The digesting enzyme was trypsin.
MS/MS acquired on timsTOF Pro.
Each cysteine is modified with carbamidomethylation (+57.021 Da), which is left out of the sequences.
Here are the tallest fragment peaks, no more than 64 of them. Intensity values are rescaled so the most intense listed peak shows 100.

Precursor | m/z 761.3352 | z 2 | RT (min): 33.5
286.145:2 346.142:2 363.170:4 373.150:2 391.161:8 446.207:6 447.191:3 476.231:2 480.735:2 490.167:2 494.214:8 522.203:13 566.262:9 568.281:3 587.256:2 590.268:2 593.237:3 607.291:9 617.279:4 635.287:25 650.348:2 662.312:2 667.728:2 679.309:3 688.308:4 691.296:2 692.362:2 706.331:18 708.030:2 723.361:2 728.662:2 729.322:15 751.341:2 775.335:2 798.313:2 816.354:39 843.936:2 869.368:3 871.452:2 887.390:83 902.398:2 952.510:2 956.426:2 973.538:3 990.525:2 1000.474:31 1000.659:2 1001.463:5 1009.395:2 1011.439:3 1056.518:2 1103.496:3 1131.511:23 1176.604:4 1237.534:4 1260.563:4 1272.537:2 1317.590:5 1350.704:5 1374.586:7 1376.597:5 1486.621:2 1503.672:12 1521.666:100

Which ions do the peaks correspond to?
y(4)+ at 566.262 | y(5)+ +Y at 729.322 | y(6)+ +S at 816.354 | y(7)+ +A at 887.390 | y(8)+ +I at 1000.474 | y(9)+ +M at 1131.511 | y(10)+ +E at 1260.563 | y(11)+ +G at 1317.590 | y(12)+ +G at 1374.586 | b(4)+ at 391.161 | b(5)+ +M at 522.203 | b(6)+ +I at 635.287 | b(7)+ +A at 706.331 | b(9)+ +SY at 956.426 | b(10)+ +F at 1103.496 | y(7)-H2O+ at 869.368 | b(4)-H2O+ at 373.150 | b(6)-H2O+ at 617.279 | b(7)-H2O+ at 688.308 | b(8)-H2O+ at 775.335 | a(4)+ at 363.170 | a(6)+ at 607.291 | parent+ at 1521.666

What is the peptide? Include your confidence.
FGGEMIASYFDER
Certainty: 0.99
Also possible: n/a

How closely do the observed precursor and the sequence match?
The error is -3.1 ppm, given a calculated m/z of 761.3376.

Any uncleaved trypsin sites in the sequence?
No missed cleavages.

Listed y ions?
y4, y5, y6, y7, y8, y9, y10, y11 and y12.

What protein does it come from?
ATP synthase subunit b (AM587_10010701, A0A0W8AZE8), residues 102 to 114 (shared; other genes: 2).